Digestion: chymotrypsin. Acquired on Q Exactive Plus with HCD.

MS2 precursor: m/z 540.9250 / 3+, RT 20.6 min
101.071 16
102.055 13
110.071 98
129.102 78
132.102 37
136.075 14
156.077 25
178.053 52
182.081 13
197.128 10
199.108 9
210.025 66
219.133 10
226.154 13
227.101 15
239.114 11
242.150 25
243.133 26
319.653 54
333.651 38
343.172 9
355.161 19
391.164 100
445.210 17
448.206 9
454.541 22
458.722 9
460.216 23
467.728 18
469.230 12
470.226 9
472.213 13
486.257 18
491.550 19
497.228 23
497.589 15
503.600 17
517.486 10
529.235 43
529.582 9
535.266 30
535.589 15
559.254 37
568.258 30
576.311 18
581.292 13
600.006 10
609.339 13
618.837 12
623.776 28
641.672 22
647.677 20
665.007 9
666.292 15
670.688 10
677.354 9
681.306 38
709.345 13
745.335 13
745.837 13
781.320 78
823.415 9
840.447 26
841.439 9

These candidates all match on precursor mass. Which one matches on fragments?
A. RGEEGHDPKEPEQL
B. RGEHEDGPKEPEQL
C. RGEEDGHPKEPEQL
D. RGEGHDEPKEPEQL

Candidate A: RGEEGHDPKEPEQL. b and y ions with a match: 13 for A, 9 for B, 10 for C and 9 for D.

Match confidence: almost certain
Interpreted peaks:
| m/z | ion |
|---|---|
| 391.164 | b7²⁺ |
| 110.071 | Imm-H |
| 781.320 | b7 |
| 529.235 | b5 |
| 681.306 | b12²⁺ |
| 333.651 | b6²⁺ |
| 559.254 | b10-H2O²⁺ |
| 132.102 | y1 |
| 568.258 | b10²⁺ |
| 840.447 | y7 |
| 243.133 | y2-NH3 |
| 242.150 | y2-H2O |
| 355.161 | int. PEQ |
| 486.257 | y4 |
| 101.071 | Imm-Q |
| 227.101 | int. EP |
| 666.292 | b6 |
| 226.154 | int. PK |
| 745.837 | b13²⁺ 13C |
| 581.292 | int. PKEPE |
| 472.213 | b4 |
| 745.335 | b13²⁺ |
| 102.055 | Imm-E |
| 469.230 | y4-NH3 |
| 199.108 | int. EP-CO |
| 470.226 | int. DPKE |
| 823.415 | y7-NH3 |
| 343.172 | b3 |